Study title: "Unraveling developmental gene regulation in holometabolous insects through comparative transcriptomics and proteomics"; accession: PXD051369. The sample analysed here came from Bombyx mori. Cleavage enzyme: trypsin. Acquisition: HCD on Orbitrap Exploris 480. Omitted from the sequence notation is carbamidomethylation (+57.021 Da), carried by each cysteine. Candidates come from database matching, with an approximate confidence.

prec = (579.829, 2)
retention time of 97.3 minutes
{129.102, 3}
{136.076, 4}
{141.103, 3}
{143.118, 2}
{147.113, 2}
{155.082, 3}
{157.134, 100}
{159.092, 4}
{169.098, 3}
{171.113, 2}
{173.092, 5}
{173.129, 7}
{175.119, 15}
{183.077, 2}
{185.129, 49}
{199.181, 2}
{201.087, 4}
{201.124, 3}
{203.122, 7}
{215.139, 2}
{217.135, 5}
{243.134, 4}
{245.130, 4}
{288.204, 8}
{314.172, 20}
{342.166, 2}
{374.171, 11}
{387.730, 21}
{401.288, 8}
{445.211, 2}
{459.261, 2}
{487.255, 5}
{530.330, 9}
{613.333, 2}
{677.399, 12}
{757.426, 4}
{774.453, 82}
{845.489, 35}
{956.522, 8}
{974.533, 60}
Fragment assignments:
141.103	internal AP-CO
157.134	a2+
169.098	internal AP
173.092	internal EA-CO
175.119	y1+
183.077	internal EA-H2O
185.129	b2+
201.087	internal EA
215.139	internal IE-CO
217.135	internal PF-CO
243.134	internal IE
245.130	internal PF
288.204	y2+
314.172	b3+
374.171	internal PFE
387.730	y6++
401.288	y3+
445.211	internal EAPF
487.255	internal PFEI
530.330	y4+
677.399	y5+
757.426	y6-NH3+
774.453	y6+
845.489	y7+
956.522	y8-H2O+
974.533	y8+
Best match: AIEAPFEIIR 99%
Chemical formula: C54H87N13O15
Calculated mass: 1157.6445 Da
Share of listed intensity explained: 91%
Cleavages seen: 8 of 9
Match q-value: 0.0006
Source protein: Phosphotriesterase-related protein (100526775, E5LAN2)
Residues: 205-214
Taxon: Bombyx mori